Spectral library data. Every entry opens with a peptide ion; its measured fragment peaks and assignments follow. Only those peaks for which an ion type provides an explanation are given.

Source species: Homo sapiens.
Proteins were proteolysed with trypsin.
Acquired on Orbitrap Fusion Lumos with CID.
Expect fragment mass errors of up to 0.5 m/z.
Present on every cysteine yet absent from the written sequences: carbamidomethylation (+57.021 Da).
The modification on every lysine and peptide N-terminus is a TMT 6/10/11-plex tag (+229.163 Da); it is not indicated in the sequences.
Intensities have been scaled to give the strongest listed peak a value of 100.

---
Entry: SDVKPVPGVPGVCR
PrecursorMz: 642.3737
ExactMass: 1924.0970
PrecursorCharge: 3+
peak_mz: [542.91,841.47,747.45,432.23,669.43,444.75,1037.53,588.30,619.95,842.44,493.34,660.40,571.24,474.27,746.52,1038.51,805.00,531.27,1084.70,744.45,433.20,414.19]
int: [100,66,47,35,31,29,27,23,21,15,9,9,7,7,6,6,5,4,4,4,4,4]
assignment: ["b6 2+","y8","y12 2+","b2","b9 2+ or y6-H2O","b4 2+","y10","y5","b8 2+","y8 M+1","b5 2+","b9-H2O 2+","y5-NH3","y4-NH3","b11 2+","y10 M+1","y13 2+","b3","b6","y7","b2 M+1","b2-H2O"]
Estimated probability: 0.99

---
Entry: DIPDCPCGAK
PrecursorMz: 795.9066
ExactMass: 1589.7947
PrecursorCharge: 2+
peak_mz: [1133.65,921.59,670.52,345.27,458.37,761.56,430.42,1246.69,830.49,376.36,1215.56,504.43,787.15,1036.60,664.51,904.53,567.36,623.93,1087.57,447.41,802.51,903.54,1144.58,1115.57,555.43]
int: [100,77,70,45,36,28,17,15,11,7,7,7,6,5,5,5,4,3,3,2,2,2,2,2,2]
assignment: ["y8","y6","b4","b1","b2","y5","a2 or y2-NH3","y9","b5","y1","b9","y3","prec-H2O 2+","y7","y4","y6-NH3","y8 2+","y9 2+","b7","y2","a5","y6-H2O","b8","y8-H2O","b3"]
Estimated probability: 0.99

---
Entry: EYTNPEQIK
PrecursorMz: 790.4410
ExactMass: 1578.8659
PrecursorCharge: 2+
peak_mz: [843.55,737.41,781.72,376.31,1204.61,617.44,1091.54,1058.62,963.50,957.58,1221.68,623.35,522.29,359.26,489.39,719.35,331.22,709.35,746.48,1222.61,738.37,600.39,494.30,940.56,825.44,1063.51,595.37,844.47,1205.57,1176.64,935.50,834.45,605.39,946.41,599.43]
int: [100,74,47,35,32,30,29,29,29,28,27,24,24,22,19,10,9,9,8,8,8,6,6,6,5,4,4,4,4,3,3,3,3,3,3]
assignment: ["y5","b4","prec-H2O 2+","y1","b8","y3","b7","y7","b6","y6","y8","b3","b2","b1","y2","b4-H2O","a1","a4","y4","y8 M+1","b4 M+1","y3-NH3","a2","y6-NH3","y5-H2O","a7","a3","y5 M+1","b8 M+1","a8","a6","b5","b3-H2O","b6-NH3","y3-H2O"]
Estimated probability: 0.99

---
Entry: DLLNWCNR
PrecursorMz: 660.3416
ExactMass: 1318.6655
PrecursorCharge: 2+
peak_mz: [651.63,975.49,685.41,345.19,571.36,749.25,862.34,871.43,458.21,635.18,1031.48,1145.54,843.49,686.44,732.34,449.07,618.29,430.25,976.50,432.09,272.16,543.34,1146.44]
int: [100,63,55,47,39,35,32,29,22,22,19,19,12,11,11,9,8,8,7,7,6,6,5]
assignment: ["prec-H2O 2+","y7","b4","b1","b3","y5","y6","b5","b2","y4","b6","b7","a5","b4 M+1","y5-NH3","y3","y4-NH3","a2","y7 M+1","y3-NH3","y2-NH3","a3","b7 M+1"]
Estimated probability: 0.99